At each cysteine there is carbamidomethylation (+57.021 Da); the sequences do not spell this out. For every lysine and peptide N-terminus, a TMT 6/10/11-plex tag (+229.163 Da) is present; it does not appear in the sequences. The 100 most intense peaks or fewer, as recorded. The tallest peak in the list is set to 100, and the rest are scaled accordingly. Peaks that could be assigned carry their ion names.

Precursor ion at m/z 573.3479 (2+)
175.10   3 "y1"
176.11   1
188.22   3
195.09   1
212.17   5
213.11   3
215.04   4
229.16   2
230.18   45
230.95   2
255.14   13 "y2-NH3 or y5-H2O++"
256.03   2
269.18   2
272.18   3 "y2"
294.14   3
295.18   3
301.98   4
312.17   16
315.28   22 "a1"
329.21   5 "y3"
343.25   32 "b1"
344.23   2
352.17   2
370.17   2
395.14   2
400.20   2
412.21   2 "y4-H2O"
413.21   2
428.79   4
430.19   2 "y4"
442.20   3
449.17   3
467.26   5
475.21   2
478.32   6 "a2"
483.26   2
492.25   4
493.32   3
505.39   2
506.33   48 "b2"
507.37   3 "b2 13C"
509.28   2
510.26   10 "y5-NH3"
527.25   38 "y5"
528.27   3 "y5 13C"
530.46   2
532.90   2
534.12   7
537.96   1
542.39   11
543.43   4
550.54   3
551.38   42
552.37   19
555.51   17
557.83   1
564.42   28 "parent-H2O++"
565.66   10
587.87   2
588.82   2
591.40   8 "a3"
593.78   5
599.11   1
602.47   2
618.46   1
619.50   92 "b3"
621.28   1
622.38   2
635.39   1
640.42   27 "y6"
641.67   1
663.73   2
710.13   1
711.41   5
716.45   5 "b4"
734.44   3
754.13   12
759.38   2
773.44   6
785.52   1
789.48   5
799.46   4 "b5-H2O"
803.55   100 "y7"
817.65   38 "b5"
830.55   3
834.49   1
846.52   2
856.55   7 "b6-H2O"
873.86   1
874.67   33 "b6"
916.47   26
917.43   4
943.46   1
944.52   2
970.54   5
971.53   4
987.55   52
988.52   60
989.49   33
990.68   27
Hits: {"LYLPTGPR": "almost certain, 99%"}
Modifications: only the fixed ones; Molecular formula: C51[13C]4H89N12[15N]O13; Calculated mass: 1144.6807 Da; Precursor error: +0.4 ppm; Bond coverage: 7 of 7; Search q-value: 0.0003; Measured neutral mass: 1144.681 Da; Residues whose order the peaks leave open: none

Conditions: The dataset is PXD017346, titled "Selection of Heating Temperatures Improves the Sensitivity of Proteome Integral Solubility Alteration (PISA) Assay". The sample under study is from Homo sapiens. Sample details: material: cell line lysate. Proteins were cut into peptides with trypsin. Fragmentation by CID; spectra measured on Orbitrap Fusion. MS2 resolution: low (0.5 m/z tolerance).